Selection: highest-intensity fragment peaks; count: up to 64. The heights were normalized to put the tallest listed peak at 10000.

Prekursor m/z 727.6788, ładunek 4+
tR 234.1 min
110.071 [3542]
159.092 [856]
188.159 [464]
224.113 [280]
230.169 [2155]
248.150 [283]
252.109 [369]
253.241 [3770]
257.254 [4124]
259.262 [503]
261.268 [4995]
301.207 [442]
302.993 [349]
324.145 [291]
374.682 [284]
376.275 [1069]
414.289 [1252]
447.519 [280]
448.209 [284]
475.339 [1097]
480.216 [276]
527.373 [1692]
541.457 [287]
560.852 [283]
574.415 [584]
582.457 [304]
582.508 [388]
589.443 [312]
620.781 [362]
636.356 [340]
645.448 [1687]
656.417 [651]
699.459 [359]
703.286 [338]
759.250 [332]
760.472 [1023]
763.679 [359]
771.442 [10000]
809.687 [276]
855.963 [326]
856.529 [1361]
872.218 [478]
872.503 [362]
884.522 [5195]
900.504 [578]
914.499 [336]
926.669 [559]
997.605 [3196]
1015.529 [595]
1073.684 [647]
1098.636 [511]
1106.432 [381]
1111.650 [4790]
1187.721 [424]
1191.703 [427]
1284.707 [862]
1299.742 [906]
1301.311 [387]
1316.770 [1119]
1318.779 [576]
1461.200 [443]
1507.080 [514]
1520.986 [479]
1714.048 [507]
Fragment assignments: y1 at 376.275 | y2 at 475.339 | y3 at 574.415 | y4 at 645.448 | y5 at 760.472 | b1 at 301.207 | b2 at 414.289 | b3 at 527.373 | b4 at 656.417 | b5 at 771.442 | b6 at 884.522 | b7 at 997.605 | b8 at 1111.650 | a6 at 856.529 | internal-NH-CO at 224.113 | internal-NH at 252.109 | internal-HW at 324.145 | imm H at 110.071 | imm W at 159.092 | intact tag at 230.169
Rank 1: [TMT6plex]-ALIEDLLNHWQDLK[TMT6plex]DAVVK[TMT6plex]
Confidence: 99%
PTMs: a TMT 6/10/11-plex tag on the N-terminus, a TMT 6/10/11-plex tag on K14 and a TMT 6/10/11-plex tag on K19; Molecular formula: C125[13C]12H222N29[15N]3O36; Explained intensity: 57%; Cleavages seen: 13 of 18; From protein: Spectrin beta chain (MGAL_10B079156, A0A8B6DFL6); Measured neutral mass: 2906.686 Da; Stretches of unproven order: H9-K14

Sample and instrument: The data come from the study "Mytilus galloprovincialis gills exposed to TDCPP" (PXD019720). Sample species: Mytilus galloprovincialis. Peptides were produced with trypsin as the protease. Mass spectrometer: LTQ Orbitrap Elite.